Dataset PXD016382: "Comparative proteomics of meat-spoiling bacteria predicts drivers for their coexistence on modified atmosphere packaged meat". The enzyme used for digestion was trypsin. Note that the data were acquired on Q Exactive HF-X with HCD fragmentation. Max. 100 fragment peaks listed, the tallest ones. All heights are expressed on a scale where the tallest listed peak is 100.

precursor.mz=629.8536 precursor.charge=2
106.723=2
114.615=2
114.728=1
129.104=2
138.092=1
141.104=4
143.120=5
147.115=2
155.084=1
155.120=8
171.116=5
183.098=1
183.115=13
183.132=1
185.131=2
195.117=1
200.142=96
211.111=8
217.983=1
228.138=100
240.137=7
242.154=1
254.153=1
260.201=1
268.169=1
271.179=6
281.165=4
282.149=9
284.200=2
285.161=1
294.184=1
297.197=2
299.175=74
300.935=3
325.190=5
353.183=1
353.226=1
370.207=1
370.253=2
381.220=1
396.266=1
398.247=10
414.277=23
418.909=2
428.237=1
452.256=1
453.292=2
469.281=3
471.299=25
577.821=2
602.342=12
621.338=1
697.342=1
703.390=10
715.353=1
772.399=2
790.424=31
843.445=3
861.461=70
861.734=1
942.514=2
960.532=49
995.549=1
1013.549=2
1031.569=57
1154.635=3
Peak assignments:
- 228.14: b2
- 200.14: a2
- 299.18: b3
- 861.46: y9
- 1031.57: y11
- 960.53: y10
- 790.42: y8
- 471.30: y5
- 414.28: y4
- 602.34: y6
- 398.25: b4
- 703.39: y7
- 282.15: b3-NH3
- 211.11: b2-NH3
- 271.18: a3
- 143.12: int. AV-CO
- 171.12: int. AV
- 325.19: int. GPGL
- 281.17: b3-H2O
- 469.28: b5
- 843.45: y9-H2O
- 147.12: y1
- 185.13: int. LA
- 942.51: y10-H2O
- 129.10: y1-H2O
- 284.20: int. LAV
- 260.20: y2
- 242.15: int. AVA
- 268.17: int. PGL
- 396.27: y4-H2O
- 452.26: b5-NH3
- 381.22: b4-NH3
- 155.08: int. GP
- 621.34: p-NH3^2
Peptide call: NLAVASTMGPGLK
Confidence: 99%
Alternative assignments: none found
Modifications: none
Calculated monoisotopic mass: 1257.6751 Da
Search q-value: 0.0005
From protein: Large ribosomal subunit protein uL1 (rplA, A0A1D2KCY2)
Order taken from the database: N1-L2, P10-G11